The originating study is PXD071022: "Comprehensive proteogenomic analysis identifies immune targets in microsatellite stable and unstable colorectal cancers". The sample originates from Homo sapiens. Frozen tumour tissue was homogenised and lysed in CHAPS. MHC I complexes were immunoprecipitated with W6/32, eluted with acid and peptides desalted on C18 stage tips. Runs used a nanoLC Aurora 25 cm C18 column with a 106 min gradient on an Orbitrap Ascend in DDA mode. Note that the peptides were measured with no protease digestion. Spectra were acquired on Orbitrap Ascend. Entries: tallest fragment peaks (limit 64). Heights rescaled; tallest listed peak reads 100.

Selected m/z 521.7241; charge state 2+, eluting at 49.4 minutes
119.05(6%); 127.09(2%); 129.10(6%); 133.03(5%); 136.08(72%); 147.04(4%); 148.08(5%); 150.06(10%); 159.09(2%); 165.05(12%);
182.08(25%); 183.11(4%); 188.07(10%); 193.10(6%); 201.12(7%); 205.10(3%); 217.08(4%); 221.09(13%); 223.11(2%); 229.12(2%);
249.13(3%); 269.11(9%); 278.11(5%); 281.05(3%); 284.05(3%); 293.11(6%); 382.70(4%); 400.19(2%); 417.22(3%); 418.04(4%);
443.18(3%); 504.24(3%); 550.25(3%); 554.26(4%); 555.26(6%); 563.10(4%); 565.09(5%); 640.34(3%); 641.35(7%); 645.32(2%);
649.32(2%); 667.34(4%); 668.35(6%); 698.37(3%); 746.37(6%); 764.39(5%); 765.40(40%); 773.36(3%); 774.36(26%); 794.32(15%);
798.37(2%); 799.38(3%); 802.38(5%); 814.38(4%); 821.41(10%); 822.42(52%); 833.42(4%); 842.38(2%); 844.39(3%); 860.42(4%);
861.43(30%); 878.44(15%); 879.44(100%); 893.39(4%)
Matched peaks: 136.08 (imm Y), 150.06 (y1), 217.08 (a2), 249.13 (y2), 794.32 (b6), 798.37 (y6), 893.39 (b7)
Candidate peptides:
1) DEKYEEVM | 40%
2) something else | 60%
Measured neutral mass: 1041.434 Da